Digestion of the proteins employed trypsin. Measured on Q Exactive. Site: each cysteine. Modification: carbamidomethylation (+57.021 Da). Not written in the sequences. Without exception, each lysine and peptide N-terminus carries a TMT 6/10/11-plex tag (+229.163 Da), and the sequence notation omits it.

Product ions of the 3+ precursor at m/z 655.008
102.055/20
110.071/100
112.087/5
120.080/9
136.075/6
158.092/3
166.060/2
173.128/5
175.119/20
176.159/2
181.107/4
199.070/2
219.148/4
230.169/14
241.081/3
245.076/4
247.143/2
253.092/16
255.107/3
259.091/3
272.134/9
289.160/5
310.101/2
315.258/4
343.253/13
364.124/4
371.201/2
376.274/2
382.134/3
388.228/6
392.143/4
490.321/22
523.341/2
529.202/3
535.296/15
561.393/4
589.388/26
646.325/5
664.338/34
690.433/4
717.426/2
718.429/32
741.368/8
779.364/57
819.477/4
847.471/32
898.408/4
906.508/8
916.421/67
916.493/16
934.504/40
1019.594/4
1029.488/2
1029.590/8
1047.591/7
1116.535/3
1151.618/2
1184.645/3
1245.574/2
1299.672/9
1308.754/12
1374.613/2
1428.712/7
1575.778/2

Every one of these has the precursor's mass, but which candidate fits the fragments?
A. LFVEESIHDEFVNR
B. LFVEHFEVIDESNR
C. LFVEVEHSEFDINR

Best fit: A
In terms of matched b and y ions, the counts are 21 for A, 8 for B and 10 for C.

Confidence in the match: 0.99
Interpreted peaks: 175.119 (y_1); 289.160 (y_2); 388.228 (y_3); 535.296 (y_4); 664.338 (y_5); 779.364 (y_6); 916.421 (y_7); 1116.535 (y_9); 1245.574 (y_10); 1374.613 (y_11); 343.253 (b_1); 490.321 (b_2); 589.388 (b_3); 718.429 (b_4); 847.471 (b_5); 934.504 (b_6); 1047.591 (b_7); 1184.645 (b_8); 1299.672 (b_9); 1428.712 (b_10); 1575.778 (b_11); 158.092 (y_1-NH3); 272.134 (y_2-NH3); 371.201 (y_3-NH3); 646.325 (y_5-H2O); 898.408 (y_7-H2O); 916.493 (b_6-H2O); 315.258 (a_1); 561.393 (a_3); 690.433 (a_4); 819.477 (a_5); 906.508 (a_6); 1019.594 (a_7); 219.148 (int FV-CO); 241.081 (int EE-H2O); 245.076 (int DE); 247.143 (int FV); 253.092 (int HD); 259.091 (int EE); 364.124 (int HDE-H2O); 382.134 (int HDE); 392.143 (int DEF); 529.202 (int HDEF); 102.055 (imm. E); 110.071 (imm. H); 112.087 (imm. R-NH3); 120.080 (imm. F); 230.169 (cleaved tag)